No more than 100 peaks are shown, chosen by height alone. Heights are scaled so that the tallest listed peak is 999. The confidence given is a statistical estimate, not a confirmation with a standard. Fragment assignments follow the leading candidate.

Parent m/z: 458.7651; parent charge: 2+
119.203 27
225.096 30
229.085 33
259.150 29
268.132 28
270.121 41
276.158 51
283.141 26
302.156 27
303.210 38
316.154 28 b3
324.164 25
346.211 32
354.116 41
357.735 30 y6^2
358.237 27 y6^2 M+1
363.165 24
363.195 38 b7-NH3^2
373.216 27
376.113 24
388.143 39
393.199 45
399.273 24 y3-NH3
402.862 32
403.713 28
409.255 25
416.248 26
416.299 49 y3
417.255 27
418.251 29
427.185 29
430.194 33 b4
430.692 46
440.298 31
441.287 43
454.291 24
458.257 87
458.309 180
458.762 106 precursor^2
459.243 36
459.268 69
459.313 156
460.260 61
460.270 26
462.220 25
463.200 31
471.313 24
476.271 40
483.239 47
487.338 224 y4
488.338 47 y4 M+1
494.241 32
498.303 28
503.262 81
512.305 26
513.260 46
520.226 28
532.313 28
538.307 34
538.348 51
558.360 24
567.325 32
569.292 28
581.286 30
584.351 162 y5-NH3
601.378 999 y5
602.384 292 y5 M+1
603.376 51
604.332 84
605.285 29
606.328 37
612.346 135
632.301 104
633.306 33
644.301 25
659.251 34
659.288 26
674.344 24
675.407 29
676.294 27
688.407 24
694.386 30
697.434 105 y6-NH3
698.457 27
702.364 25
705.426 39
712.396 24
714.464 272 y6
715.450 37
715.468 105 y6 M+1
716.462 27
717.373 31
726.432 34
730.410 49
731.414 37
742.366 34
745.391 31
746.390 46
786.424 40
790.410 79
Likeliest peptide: SDINALKR
Chance of being right: 0.95
Lower-ranked matches: nothing close
Molecular formula: C38H69N13O13 | Mass error: +2.0 ppm | Explained intensity: 43% | Neutral mass: 915.516 Da | Stretches of unproven order: S1-D2, L6-R8

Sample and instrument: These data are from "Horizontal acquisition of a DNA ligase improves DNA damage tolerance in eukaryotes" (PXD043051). In terms of species, the sample is from Adineta vaga. Protease: trypsin. Measured on timsTOF Pro.